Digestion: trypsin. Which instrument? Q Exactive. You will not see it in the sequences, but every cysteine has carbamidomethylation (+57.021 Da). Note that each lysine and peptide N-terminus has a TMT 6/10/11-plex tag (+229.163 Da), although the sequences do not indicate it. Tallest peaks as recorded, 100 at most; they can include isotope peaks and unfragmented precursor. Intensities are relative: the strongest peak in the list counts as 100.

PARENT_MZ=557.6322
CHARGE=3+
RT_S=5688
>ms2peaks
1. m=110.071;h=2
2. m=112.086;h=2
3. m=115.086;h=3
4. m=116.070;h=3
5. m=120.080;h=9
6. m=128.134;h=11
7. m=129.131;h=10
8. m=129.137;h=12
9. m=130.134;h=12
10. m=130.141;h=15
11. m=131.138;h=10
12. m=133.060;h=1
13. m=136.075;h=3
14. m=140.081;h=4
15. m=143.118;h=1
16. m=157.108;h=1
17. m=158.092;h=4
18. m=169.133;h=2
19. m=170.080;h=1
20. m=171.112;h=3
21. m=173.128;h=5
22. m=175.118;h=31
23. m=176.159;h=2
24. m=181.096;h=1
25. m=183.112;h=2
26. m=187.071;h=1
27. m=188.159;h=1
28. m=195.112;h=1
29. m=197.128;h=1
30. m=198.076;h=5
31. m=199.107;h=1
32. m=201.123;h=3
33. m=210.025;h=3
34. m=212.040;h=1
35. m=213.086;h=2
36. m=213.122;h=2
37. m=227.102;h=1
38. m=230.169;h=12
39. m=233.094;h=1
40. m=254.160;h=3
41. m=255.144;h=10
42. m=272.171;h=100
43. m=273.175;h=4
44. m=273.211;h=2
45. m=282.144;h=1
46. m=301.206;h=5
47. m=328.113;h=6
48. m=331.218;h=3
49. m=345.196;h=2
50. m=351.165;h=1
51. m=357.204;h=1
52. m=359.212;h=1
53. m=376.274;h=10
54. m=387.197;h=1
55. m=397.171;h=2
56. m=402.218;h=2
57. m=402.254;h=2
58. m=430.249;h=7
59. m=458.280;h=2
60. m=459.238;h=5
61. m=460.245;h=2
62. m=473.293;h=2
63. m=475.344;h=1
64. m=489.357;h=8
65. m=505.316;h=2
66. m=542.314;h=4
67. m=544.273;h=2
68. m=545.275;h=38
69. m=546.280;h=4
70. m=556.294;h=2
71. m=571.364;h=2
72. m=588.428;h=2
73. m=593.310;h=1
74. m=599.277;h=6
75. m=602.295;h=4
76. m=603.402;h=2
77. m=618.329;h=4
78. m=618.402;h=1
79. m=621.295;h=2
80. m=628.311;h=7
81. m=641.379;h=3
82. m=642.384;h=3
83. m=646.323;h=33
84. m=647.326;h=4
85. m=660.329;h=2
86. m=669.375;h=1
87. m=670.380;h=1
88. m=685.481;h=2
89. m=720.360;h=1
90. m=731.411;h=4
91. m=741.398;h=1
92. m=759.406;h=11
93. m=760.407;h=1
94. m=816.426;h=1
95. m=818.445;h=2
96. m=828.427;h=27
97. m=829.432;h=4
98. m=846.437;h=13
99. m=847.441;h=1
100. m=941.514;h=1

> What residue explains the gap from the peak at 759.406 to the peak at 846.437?
Peak-to-peak difference 87.031; matches serine (S), residue mass 87.032.

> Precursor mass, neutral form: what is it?
With 1.00728 as the proton mass, (m/z − 1.00728) × 3 = 1669.875 Da.

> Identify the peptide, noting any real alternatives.
1. AEDTISILPDDPR: 0.99

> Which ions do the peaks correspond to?
112.086 = imm R-NH3; 128.134 = reporter ion; 129.131 = reporter ion; 129.137 = reporter ion; 130.134 = reporter ion; 130.141 = reporter ion; 131.138 = reporter ion; 157.108 = y_1-H2O; 158.092 = y_1-NH3; 173.128 = IS-CO internal; 175.118 = y_1; 183.112 = IS-H2O internal; 201.123 = IS internal; 213.086 = PD internal; 230.169 = intact tag; 254.160 = y_2-H2O; 255.144 = y_2-NH3; 272.171 = y_2; 273.175 = y_2 M+1; 273.211 = a_1; 301.206 = b_1; 328.113 = PDD internal; 387.197 = y_3; 402.254 = a_2; 430.249 = b_2; 545.275 = b_3; 546.280 = b_3 M+1; 599.277 = y_5; 618.329 = a_4; 628.311 = b_4-H2O; 646.323 = b_4; 647.326 = b_4 M+1; 731.411 = a_5; 741.398 = b_5-H2O; 759.406 = b_5; 760.407 = b_5 M+1; 818.445 = a_6; 828.427 = b_6-H2O; 829.432 = b_6-H2O M+1; 846.437 = b_6; 847.441 = b_6 M+1; 941.514 = b_7-H2O

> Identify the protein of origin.
Protein Churchill (CHURC1, Q8WUH1), residues 94 to 106.

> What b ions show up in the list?
b1, b2, b3, b4, b5 and b6.

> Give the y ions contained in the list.
y1, y2, y3 and y5.